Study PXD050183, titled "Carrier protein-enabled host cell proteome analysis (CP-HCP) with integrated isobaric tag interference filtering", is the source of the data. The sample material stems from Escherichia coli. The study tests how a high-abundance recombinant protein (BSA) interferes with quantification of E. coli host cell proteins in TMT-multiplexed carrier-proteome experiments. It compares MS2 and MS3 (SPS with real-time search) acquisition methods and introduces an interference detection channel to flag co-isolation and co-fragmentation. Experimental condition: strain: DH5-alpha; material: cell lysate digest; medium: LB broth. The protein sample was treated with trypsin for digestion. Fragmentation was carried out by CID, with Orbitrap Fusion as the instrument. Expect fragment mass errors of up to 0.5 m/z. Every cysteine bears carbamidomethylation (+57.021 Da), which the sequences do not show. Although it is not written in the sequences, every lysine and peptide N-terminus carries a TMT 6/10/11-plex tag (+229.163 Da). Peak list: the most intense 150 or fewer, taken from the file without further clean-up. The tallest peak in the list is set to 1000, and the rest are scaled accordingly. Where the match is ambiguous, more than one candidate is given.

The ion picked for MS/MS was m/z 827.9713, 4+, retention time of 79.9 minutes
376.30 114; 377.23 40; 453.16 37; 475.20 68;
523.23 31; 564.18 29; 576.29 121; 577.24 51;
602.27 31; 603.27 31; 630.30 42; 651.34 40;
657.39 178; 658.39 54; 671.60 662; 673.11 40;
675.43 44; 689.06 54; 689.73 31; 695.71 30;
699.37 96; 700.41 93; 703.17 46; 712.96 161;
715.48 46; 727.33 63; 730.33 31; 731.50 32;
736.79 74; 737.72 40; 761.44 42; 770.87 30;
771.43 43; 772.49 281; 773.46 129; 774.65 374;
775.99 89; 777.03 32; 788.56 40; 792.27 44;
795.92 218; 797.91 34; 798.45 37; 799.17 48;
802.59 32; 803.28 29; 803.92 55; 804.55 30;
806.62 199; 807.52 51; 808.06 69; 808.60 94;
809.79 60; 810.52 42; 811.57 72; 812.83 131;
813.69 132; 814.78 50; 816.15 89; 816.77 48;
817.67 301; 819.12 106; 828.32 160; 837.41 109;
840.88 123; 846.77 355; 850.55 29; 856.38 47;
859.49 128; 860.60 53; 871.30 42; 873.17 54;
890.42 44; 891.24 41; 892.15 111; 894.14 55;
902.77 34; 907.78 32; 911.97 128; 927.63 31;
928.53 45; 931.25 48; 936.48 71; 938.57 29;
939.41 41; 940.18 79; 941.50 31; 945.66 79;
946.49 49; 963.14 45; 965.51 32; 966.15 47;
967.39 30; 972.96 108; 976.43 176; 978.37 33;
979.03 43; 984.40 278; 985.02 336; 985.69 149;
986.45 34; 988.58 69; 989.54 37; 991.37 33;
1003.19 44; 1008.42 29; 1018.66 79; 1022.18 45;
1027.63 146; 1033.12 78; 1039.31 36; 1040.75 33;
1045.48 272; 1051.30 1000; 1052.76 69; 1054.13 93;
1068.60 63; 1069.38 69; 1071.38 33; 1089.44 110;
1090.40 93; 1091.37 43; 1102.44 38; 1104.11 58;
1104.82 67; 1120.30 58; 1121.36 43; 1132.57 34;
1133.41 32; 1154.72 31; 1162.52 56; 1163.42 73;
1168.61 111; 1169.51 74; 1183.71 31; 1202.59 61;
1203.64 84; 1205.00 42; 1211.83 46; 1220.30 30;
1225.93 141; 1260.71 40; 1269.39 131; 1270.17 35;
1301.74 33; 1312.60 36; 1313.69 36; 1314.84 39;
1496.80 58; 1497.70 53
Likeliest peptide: unassigned